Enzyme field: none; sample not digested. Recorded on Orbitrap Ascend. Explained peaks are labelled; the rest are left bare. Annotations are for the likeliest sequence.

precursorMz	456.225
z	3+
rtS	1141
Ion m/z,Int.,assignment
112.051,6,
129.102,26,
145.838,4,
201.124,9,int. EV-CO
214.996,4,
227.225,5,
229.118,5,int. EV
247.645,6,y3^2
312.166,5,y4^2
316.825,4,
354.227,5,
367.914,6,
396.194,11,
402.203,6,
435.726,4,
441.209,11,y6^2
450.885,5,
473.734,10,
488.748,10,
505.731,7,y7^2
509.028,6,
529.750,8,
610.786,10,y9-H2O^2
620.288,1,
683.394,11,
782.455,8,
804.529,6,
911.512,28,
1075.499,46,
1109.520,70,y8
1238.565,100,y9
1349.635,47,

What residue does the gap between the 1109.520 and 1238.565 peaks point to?
Between the peaks lies a gap of 129.045, matching glutamate (E), for which the residue mass is 129.043.

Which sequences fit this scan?
KEVEEEERRY (confidence 0.99)